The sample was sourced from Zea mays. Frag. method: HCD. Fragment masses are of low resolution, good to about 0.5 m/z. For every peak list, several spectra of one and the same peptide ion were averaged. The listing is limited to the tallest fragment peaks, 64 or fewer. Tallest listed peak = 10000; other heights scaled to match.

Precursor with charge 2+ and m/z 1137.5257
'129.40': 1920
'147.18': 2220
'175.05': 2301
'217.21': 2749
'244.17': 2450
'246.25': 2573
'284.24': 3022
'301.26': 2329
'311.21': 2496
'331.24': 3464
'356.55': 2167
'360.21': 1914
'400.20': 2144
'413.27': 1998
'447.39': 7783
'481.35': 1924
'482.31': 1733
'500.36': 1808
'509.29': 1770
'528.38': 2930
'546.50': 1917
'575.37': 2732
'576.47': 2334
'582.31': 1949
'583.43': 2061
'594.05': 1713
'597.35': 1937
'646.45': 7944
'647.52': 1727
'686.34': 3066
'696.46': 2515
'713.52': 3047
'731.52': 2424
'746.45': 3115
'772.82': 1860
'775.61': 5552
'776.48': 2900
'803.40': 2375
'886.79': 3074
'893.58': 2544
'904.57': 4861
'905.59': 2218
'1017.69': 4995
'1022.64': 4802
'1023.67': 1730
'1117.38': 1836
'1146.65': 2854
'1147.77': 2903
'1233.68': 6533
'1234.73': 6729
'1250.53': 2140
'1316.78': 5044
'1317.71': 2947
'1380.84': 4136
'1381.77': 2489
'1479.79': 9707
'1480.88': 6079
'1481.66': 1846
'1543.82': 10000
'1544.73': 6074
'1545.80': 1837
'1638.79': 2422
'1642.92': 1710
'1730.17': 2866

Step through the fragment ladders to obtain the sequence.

The neutral mass of the precursor (m/z 1137.5257, 2+) is 2273.037 Da.

y series, C-terminal residue first, counted from water plus a proton (19.018):
y1 147.18: +128.16 = K/Q
y2 246.25: +99.07 = V
y3 360.21: +113.96 = N
y4 447.39: +87.18 = S
y5 575.37: +127.98 = K/Q
y6 646.45: +71.08 = A
y7 775.61: +129.16 = E
y8 904.57: +128.96 = E
y9 1017.69: +113.12 = L/I
y10 1146.65: +128.96 = E
y11 1233.68: +87.03 = S
y12 1380.84: +147.16 = perhaps F, or M(+15.99)
y13 1543.82: +162.98 = Y
y14 1642.92: +99.10 = V
The last y ion falls 631.12 short of MH+, which corresponds to an unresolved gap

What the steps support is [gap 631.12]VY[gap 147.16]SELEEA(K/Q)SNV(K/Q); they leave the rest open. Mass does not tell L from I, so L stands for either.

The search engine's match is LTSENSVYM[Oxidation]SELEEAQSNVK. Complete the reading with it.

The gap of 631.12 is LTSENS, calculated 631.281.
The gap of 147.16 is M[Oxidation], calculated 147.035.
Peptide mass: 2273.037 Da (calculated).

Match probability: 99%
Explained peaks: 147.18 (y1), 246.25 (y2), 284.24 (b3-H2O), 360.21 (y3), 413.27 (b4-H2O), 447.39 (y4), 528.38 (b5-NH3), 575.37 (y5), 646.45 (y6), 647.52 (y6 13C), 713.52 (b7-H2O), 731.52 (b7), 772.82 (y13²⁺), 775.61 (y7), 776.48 (y7 13C), 904.57 (y8), 905.59 (y8 13C), 1017.69 (y9), 1146.65 (y10), 1233.68 (y11), 1380.84 (y12), 1381.77 (y12 13C), 1543.82 (y13), 1544.73 (y13 13C), 1642.92 (y14)